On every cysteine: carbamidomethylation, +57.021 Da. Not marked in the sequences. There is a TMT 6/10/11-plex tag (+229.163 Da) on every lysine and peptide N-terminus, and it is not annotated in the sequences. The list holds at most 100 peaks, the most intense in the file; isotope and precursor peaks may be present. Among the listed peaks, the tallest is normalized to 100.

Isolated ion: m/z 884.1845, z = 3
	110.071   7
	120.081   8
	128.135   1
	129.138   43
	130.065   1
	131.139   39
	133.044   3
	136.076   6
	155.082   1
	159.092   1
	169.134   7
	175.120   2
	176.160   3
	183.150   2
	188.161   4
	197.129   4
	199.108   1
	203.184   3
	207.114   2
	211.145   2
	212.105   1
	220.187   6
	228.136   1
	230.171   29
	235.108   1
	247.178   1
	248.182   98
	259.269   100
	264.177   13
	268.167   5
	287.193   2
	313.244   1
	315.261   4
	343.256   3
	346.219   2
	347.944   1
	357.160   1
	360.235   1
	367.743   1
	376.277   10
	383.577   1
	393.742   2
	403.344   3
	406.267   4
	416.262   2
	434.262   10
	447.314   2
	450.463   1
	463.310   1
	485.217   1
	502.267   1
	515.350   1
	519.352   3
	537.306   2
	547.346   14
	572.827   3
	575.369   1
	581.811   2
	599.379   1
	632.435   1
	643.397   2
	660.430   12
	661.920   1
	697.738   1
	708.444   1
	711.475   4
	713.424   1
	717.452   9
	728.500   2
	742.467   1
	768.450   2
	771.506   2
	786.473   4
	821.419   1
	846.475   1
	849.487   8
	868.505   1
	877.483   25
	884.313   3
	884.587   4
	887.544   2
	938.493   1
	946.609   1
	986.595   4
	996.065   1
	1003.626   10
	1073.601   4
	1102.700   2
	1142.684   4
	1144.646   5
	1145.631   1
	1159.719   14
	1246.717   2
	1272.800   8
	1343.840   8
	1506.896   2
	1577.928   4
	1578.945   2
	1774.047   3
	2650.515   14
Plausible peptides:
* GFIIGCPVAYALGVGFAPVRK (confident)
Formula: C120[13C]8H202N28[15N]2O28S | Calculated mass: 2649.5235 Da | Error: +3.1 ppm | Bond coverage: 16 of 20 | Species: Bacillus subtilis
Fragment annotation: 376.277 y1 | 728.500 y4 | 946.609 y6 | 1003.626 y7 | 1102.700 y8 | 1159.719 y9 | 1272.800 y10 | 1343.840 y11 | 1506.896 y12 | 1577.928 y13 | 1774.047 y15 | 887.544 y15++ | 996.065 y17++ | 287.193 b1 | 434.262 b2 | 547.346 b3 | 660.430 b4 | 717.452 b5 | 877.483 b6 | 1073.601 b8 | 1144.646 b9 | 515.350 y2-NH3 | 711.475 y4-NH3 | 986.595 y7-NH3 | 1142.684 y9-NH3 | 406.267 a2 | 519.352 a3 | 632.435 a4 | 849.487 a6 | 268.167 int(PVA) | 357.160 int(CPV) | 502.267 int(PVAYA) | 120.081 imm. F | 133.044 imm. C(cam) | 136.076 imm. Y | 230.171 cleaved tag | 128.135 tag reporter | 129.138 tag reporter | 131.139 tag reporter

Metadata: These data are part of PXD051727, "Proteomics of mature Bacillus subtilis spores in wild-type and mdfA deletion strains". Source species: Bacillus subtilis PY79. Recorded for this sample: strain: PY79; material: mature spores; extract: high pH reversed-phase peptide fraction; fraction: 8. Digestion protease: trypsin. Instrument = Orbitrap Fusion.